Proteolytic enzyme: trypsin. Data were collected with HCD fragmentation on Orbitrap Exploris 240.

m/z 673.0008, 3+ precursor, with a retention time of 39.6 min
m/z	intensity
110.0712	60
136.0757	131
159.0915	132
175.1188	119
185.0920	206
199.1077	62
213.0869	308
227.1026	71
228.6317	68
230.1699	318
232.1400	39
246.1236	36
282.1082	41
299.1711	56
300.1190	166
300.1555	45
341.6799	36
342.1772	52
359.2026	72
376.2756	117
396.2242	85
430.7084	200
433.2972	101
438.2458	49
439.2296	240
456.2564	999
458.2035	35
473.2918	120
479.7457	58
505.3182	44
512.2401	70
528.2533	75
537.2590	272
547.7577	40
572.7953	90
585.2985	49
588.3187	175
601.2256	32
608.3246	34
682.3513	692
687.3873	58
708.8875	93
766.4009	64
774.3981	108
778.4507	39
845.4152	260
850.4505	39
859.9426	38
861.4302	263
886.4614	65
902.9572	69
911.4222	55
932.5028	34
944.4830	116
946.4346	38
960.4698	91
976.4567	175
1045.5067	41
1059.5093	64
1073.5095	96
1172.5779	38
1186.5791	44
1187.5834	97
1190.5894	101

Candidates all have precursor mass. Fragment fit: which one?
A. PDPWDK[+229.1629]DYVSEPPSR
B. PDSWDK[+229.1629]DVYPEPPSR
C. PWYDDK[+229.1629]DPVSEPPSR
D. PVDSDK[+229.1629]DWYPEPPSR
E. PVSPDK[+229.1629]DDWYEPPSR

(B)
Matched b and y ion counts: 8 for A, 21 for B, 6 for C, 10 for D and 6 for E.

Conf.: 0.99
Fragment annotation:
immonium Y: 136.08
immonium W: 159.09
y1: 175.12
a2: 185.09
internal-PE-CO: 199.11
b2: 213.09
internal-PE: 227.10
y4++: 228.63
tag ion: 230.17
b3-H2O: 282.11
b3: 300.12
y6++: 341.68
y3-NH3: 342.18
y3: 359.20
y4-H2O: 438.25
y4-NH3: 439.23
y4: 456.26
internal-DK[+229.1629]: 473.29
b6++: 479.75
b7-H2O++: 528.25
b7++: 537.26
y5: 585.30
internal-DK[+229.1629]D: 588.32
b5: 601.23
y6: 682.35
internal-DK[+229.1629]DV: 687.39
y10++: 708.89
y11++: 766.40
internal-WDK[+229.1629]D: 774.40
y7: 845.42
y13++: 902.96
y8: 944.48
y14++: 960.47
y9: 1059.51
b7: 1073.51
b8: 1172.58